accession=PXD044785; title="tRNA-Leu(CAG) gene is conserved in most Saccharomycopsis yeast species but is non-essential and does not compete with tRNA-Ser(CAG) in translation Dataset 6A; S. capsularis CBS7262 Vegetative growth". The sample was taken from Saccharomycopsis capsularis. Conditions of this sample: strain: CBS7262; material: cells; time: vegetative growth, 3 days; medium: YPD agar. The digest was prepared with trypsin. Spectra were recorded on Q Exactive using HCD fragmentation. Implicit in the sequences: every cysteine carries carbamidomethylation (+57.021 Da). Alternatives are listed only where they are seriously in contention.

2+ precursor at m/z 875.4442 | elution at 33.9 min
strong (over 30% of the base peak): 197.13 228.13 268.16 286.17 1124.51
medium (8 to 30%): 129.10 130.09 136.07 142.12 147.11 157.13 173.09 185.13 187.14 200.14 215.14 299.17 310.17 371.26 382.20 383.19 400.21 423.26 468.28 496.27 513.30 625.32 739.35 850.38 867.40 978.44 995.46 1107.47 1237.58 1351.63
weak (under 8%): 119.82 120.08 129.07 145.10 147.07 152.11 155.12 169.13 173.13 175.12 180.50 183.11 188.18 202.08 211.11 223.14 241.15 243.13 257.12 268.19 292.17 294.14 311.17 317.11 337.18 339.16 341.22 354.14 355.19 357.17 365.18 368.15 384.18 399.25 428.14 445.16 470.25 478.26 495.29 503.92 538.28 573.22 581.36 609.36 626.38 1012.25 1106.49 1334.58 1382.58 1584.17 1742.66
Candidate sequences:
#1 LTALNIEQQNSDIYK, highly likely, 90%
Precursor error: -11.8 ppm
Explained intensity: 79%
Cleavages seen: 13 of 14
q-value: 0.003
Measured neutral mass: 1748.874 Da
Peak annotations:
- y1-H2O, 129.10
- y1-NH3, 130.09
- immonium Y, 136.07
- TA-CO internal, 145.10
- y1, 147.11
- AL-CO internal, 157.13
- TA internal, 173.09
- AL internal, 185.13
- a2, 187.14
- b2-H2O, 197.13
- LN-CO internal, 200.14
- NS internal, 202.08
- b2, 215.14
- LN internal, 228.13
- IE internal, 243.13
- QQ internal, 257.12
- b3-H2O, 268.16
- b3, 286.17
- ALN internal, 299.17
- y2, 310.17
- NSD internal, 317.11
- NIE-H2O internal, 339.16
- LNI internal, 341.22
- NIE internal, 357.17
- a4, 371.26
- b4, 399.25
- TALN internal, 400.21
- y3, 423.26
- QNSD internal, 445.16
- LNIE internal, 470.25
- b5-H2O, 495.29
- b5-NH3, 496.27
- b5, 513.30
- y4, 538.28
- b6-NH3, 609.36
- y5, 625.32
- b6, 626.38
- y6, 739.35
- y7-NH3, 850.38
- y7, 867.40
- y8-NH3, 978.44
- y8, 995.46
- y9-H2O, 1106.49
- y9-NH3, 1107.47
- y9, 1124.51
- y10, 1237.58
- y11, 1351.63